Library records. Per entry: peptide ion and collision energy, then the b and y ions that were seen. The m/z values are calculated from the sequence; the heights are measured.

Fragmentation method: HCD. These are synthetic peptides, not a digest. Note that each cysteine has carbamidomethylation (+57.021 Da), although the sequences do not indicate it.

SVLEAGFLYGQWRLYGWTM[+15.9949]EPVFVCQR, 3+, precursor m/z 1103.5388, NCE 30
175.119 257 y1
187.108 863 b2
300.192 439 b3
303.178 50 y2
429.234 309 b4
463.208 329 y3
500.271 52 b5
557.293 70 b6
562.277 171 y4
704.361 76 b7
709.345 340 y5
817.445 57 b8
905.466 999 y7
980.509 193 b9
1034.509 230 y8
1136.543 60 y17++
1165.054 236 y18++
1246.586 164 y19++
1282.592 89 y10
1303.128 82 y20++
1351.668 68 b12
1374.170 914 b23++

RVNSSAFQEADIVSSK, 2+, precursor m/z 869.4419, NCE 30
147.113 140 y1
234.145 334 y2
321.177 647 y3
420.245 309 y4
445.728 33 b8++
457.252 18 b4
510.249 204 b9++
533.329 273 y5
545.767 93 b10++
603.281 474 b11++
615.321 131 b6
648.356 94 y6
659.823 139 b12++
709.357 67 b13++
719.393 81 y7
752.873 21 b14++
762.389 210 b7
848.436 65 y8
890.448 227 b8
1019.490 149 b9
1090.528 126 b10
1205.555 999 b11
1318.639 310 b12
1417.707 358 b13
1504.739 108 b14
1591.771 86 b15

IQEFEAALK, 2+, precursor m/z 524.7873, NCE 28
147.113 62 y1
242.150 430 b2
260.197 70 y2
331.234 58 y3
339.695 34 y6++
371.193 75 b3
402.271 88 y4
468.245 155 y8++
518.261 4 b4
531.314 73 y5
678.382 218 y6
718.341 5 b6
807.425 999 y7
935.483 192 y8

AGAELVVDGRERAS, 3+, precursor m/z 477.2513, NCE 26
106.050 24 y1
129.066 189 b2
177.087 2 y2
200.103 142 b3
329.146 96 b4
333.188 4 y3
338.180 206 y6++
395.694 83 y7++
442.230 51 b5
445.228 270 y8++
462.231 3 y4
494.762 686 y9++
541.298 18 b6
551.304 999 y10++
615.826 734 y11++
627.333 3 b12++
640.366 5 b7
651.344 445 y12++
675.353 11 y6
679.855 616 y13++
790.380 3 y7

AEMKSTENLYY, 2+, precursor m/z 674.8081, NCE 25
182.081 268 y1
201.087 120 b2
332.127 13 b3
345.145 632 y2
389.176 11 b7++
446.197 168 b8++
458.229 14 y3
460.222 23 b4
502.740 174 b9++
547.254 20 b5
584.271 29 b10++
648.302 21 b6
777.345 86 b7
891.388 491 b8
1004.472 999 b9
1017.489 29 y8
1148.529 57 y9
1167.535 137 b10

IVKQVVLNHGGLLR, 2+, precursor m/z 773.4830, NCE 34
175.119 340 y1
213.160 120 b2
288.203 74 y2
341.255 69 b3
458.309 59 y4
469.313 391 b4
515.330 222 y5
568.382 115 b5
603.359 85 y11++
652.389 282 y6
667.407 490 y12++
716.941 119 y13++
766.432 459 y7
879.516 690 y8
978.584 999 y9
1077.653 864 y10
1205.711 723 y11
1333.806 240 y12